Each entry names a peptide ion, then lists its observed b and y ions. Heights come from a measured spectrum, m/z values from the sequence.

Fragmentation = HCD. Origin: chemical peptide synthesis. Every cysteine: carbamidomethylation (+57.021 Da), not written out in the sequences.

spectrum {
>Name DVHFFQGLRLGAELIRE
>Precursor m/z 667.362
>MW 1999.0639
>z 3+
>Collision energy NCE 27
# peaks
{148.060, 5} y1
{215.103, 3} b2
{352.162, 40} b3
{499.230, 14} b4
{550.785, 3} b9++
{607.327, 2} b10++
{613.864, 12} y11++
{646.298, 3} b5
{677.894, 17} y12++
{735.878, 5} b13++
{751.428, 65} y13++
{774.357, 2} b6
{787.431, 2} y7
{792.420, 2} b14++
{824.962, 100} y14++
{893.492, 22} y15++
{900.515, 2} y8
}

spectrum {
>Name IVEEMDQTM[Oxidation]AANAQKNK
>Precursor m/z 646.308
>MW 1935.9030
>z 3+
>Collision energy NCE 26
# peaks
{213.160, 20} b2
{261.156, 1} y2
{342.202, 3} b3
{471.245, 2} b4
{546.777, 1} y10++
{602.285, 2} b5
{610.806, 3} y11++
{668.320, 9} y12++
{702.389, 1} y6
{733.840, 11} y13++
{773.426, 1} y7
{798.361, 15} y14++
{844.464, 1} y8
{862.883, 100} y15++
{912.417, 20} y16++
}

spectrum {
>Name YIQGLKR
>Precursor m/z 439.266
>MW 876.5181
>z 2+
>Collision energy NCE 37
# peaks
{175.119, 39} y1
{277.155, 5} b2
{301.193, 2} y5++
{303.214, 6} y2
{357.735, 4} y6++
{416.298, 4} y3
{473.319, 48} y4
{601.378, 100} y5
{714.462, 17} y6
}

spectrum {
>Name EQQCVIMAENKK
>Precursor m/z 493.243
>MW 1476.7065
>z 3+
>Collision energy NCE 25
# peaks
{147.113, 5} y1
{258.108, 6} b2
{259.650, 1} y4++
{275.208, 1} y2
{295.169, 13} y5++
{360.689, 40} y6++
{386.167, 1} b3
{389.251, 5} y3
{417.231, 47} y7++
{466.765, 30} y8++
{518.293, 10} y4
{546.198, 9} b4
{546.781, 93} y9++
{589.330, 40} y5
{610.810, 100} y10++
{645.266, 17} b5
{674.839, 4} y11++
{720.371, 65} y6
{758.350, 6} b6
{833.455, 20} y7
{932.523, 3} y8
}